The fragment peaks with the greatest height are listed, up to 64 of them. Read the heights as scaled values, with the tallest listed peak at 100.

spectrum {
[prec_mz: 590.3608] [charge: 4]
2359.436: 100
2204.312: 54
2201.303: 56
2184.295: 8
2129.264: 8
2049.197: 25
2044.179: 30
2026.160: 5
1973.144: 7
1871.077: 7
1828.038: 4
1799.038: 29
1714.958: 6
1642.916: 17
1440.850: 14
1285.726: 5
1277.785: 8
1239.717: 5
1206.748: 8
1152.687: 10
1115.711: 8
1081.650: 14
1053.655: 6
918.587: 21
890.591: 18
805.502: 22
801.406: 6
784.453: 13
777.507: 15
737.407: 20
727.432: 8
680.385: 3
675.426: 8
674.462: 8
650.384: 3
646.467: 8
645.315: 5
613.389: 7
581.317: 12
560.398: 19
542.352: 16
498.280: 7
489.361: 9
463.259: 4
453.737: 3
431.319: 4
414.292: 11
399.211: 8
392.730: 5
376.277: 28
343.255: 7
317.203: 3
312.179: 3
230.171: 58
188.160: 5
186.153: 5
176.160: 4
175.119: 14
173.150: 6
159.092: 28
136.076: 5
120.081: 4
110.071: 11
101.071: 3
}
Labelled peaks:
376.28	y1 +K[+229.1629]
489.36	y2 +I
560.40	y3 +A
675.43	y4 +D
1206.75	y7 +SSK[+229.1629]
1277.79	y8 +A
1440.85	y9 +Y
317.20	b1 +[+229.1629]-S
674.46	b2 +K[+229.1629]
805.50	b3 +M
918.59	b4 +I
1081.65	b5 +Y
1152.69	b6 +A
1239.72	b7 +S
1799.04	b10 +SK[+229.1629]D
646.47	a2
777.51	a3
890.59	a4
1053.66	a5
136.08	imm Y
230.17	whole tag
Peptide: [+229.1629]-SK[+229.1629]MIYASSK[+229.1629]DAIK[+229.1629] (near certain, 99%)
Formula: C95[13C]16H188N20[15N]4O28S
Monoisotopic mass: 2357.4164 Da
Explained intensity: 36%
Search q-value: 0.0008
Measured neutral mass: 2357.414 Da
Stretches of unproven order: S8-K9

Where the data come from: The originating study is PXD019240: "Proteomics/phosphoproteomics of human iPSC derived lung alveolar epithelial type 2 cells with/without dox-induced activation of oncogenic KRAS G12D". The sample comes from Homo sapiens. Protein cleavage by trypsin. The mass spectrometer used for acquisition was Q Exactive HF-X. Charge deconvolution was applied to those fragments whose charge was readable.